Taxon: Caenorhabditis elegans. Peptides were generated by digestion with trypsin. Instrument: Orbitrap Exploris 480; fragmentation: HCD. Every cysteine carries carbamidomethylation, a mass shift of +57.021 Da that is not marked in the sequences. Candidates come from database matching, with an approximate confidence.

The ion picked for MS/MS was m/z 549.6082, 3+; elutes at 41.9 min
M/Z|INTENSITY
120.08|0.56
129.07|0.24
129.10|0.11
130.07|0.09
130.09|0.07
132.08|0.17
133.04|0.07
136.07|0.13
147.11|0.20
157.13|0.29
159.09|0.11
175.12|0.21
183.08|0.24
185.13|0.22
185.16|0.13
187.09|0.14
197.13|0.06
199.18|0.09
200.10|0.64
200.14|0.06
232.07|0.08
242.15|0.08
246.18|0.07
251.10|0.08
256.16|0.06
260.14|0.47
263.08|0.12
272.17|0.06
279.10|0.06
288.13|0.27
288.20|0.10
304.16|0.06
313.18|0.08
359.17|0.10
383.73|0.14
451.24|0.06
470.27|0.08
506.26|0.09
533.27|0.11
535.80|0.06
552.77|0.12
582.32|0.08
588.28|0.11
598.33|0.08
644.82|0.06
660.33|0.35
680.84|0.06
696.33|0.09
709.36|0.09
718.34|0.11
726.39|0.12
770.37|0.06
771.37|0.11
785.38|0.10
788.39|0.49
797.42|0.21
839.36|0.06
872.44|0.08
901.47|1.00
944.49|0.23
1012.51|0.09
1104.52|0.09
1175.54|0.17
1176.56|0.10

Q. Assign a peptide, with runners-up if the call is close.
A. TWAIACFAQQSHVK (99%)

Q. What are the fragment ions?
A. 147.11 y1, 246.18 y2, 470.27 y4, 598.33 y5, 726.39 y6, 797.42 y7, 944.49 y8, 1104.52 y9, 552.77 y9(2+), 1175.54 y10, 588.28 y10(2+), 644.82 y11(2+), 288.13 b2, 359.17 b3, 129.10 y1-18, 130.09 y1-17, 709.36 y6-17, 260.14 a2, 256.16 int AIA, 120.08 imm(F), 133.04 imm(C(cam)), 159.09 imm(W)

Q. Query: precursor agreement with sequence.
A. The theoretical m/z is 549.6084, which gives an error of -0.4 ppm.

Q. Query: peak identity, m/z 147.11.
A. The ion observed at m/z 147.11 is y1. It represents the last residue (K), charge 1+.

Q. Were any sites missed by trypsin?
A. Zero missed sites.